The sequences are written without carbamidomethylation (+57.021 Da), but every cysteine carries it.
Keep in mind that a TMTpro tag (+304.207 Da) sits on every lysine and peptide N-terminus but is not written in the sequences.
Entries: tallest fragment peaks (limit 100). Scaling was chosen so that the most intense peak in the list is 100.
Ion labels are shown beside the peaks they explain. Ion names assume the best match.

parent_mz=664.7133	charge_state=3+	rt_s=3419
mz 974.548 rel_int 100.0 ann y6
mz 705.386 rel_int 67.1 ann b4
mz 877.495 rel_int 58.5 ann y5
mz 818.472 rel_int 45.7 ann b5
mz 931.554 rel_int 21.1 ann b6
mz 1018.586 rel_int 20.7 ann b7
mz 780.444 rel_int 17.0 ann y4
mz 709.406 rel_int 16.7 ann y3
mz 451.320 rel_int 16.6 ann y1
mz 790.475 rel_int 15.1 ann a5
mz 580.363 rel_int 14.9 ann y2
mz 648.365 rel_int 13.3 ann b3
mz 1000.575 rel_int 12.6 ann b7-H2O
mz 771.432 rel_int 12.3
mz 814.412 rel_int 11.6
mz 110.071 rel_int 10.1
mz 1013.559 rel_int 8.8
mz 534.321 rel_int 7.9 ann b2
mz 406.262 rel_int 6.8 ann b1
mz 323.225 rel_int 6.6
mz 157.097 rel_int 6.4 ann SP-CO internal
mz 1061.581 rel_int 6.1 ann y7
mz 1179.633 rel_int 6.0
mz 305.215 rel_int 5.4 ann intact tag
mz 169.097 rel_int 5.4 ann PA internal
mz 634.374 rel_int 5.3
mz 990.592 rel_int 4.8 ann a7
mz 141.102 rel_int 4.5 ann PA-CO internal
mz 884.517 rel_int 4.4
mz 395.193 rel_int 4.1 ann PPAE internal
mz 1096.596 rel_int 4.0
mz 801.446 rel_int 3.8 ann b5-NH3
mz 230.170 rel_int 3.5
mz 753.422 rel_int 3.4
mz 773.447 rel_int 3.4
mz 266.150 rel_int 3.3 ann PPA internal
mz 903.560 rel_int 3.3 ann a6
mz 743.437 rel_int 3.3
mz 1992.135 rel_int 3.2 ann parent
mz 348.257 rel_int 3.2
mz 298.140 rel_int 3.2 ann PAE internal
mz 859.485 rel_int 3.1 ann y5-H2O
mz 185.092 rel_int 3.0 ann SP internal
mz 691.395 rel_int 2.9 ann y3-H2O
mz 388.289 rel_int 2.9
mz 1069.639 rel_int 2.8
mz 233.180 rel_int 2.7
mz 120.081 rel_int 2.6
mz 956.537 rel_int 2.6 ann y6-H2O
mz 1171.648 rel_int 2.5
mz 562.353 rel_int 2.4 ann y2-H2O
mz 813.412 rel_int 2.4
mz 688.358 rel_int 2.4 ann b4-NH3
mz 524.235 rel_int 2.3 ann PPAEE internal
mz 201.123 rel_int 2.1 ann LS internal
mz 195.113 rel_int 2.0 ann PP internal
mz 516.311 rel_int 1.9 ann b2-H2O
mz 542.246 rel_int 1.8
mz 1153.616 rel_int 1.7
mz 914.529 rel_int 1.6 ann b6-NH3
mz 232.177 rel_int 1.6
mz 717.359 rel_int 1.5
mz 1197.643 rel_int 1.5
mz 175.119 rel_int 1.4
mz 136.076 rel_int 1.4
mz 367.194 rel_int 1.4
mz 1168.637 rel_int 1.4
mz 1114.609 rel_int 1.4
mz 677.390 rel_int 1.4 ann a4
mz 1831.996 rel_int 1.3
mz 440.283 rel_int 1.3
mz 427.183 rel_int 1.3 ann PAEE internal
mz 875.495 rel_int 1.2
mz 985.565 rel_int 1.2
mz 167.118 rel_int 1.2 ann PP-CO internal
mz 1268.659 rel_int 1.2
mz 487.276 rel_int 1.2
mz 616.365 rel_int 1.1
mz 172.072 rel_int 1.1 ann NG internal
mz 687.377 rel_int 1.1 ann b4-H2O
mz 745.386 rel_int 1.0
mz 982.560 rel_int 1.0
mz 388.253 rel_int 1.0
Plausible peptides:
1. TQNGLLSPPAEEK: 99%
Modifications: only the fixed ones
Monoisotopic mass: 1991.1185 Da
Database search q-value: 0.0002

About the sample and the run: organism=Rattus norvegicus. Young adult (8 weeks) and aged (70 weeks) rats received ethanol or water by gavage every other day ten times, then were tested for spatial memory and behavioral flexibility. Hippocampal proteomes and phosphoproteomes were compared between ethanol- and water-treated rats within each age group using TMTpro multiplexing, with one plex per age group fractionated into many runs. Conditions of this sample: material: hippocampus; time: aged (70 weeks old at start); tmt mix: ethanol gavage and water gavage rats; fraction: 1. Enzyme used for proteolysis: trypsin. Which instrument? Q Exactive HF.